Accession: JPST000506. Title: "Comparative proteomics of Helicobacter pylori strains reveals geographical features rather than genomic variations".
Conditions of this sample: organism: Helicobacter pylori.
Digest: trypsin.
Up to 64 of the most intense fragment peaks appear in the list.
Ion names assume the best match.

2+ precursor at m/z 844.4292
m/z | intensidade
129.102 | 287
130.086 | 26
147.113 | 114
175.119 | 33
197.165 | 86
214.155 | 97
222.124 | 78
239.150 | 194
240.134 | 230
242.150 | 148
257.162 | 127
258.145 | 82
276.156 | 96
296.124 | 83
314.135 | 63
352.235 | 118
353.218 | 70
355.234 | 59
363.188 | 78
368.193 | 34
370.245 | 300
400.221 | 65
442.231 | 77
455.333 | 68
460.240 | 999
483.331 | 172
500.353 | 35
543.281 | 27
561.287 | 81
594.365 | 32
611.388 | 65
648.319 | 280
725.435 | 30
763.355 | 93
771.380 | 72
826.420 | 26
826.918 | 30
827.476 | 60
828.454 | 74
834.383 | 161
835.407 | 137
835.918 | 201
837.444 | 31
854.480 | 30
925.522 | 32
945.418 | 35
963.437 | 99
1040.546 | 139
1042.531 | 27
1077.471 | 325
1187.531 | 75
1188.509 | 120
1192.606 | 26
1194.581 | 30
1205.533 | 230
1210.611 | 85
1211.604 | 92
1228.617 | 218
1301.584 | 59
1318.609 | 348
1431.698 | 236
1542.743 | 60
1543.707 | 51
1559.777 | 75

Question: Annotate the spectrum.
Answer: 147.113 is y1 +K, 276.156 is y2 +E, 363.188 is y3 +S, 460.240 is y4 +P, 561.287 is y5 +T, 648.319 is y6 +S, 763.355 is y7 +D, 834.383 is y8 +A, 963.437 is y9 +E, 1077.471 is y10 +N, 1205.533 is y11 +Q, 1318.609 is y12 +L, 1431.698 is y13 +I, 1559.777 is y14 +Q, 257.162 is b2 +KQ, 370.245 is b3 +I, 483.331 is b4 +L, 611.388 is b5 +Q, 725.435 is b6 +N, 854.480 is b7 +E, 925.522 is b8 +A, 1040.546 is b9 +D, 1228.617 is b11 +ST, 771.380 is b14 2+ +PSE, 129.102 is y1-H2O, 130.086 is y1-NH3, 258.145 is y2-H2O, 442.231 is y4-H2O, 543.281 is y5-H2O, 945.418 is y9-H2O, 1187.531 is y11-H2O, 1188.509 is y11-NH3, 1301.584 is y12-NH3, 1542.743 is y14-NH3, 239.150 is b2-H2O, 240.134 is b2-NH3, 352.235 is b3-H2O, 353.218 is b3-NH3, 594.365 is b5-NH3, 837.444 is b7-NH3, 1210.611 is b11-H2O, 1211.604 is b11-NH3, 455.333 is a4, 835.918 is p-NH3 2+, 214.155 is int(QI-CO), 242.150 is int(QI), 296.124 is int(PSE-H2O), 314.135 is int(PSE), 355.234 is int(QIL)

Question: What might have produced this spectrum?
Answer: KQILQNEADSTPSEK
Conf.: high, 99%

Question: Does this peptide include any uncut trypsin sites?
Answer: 1: after K1.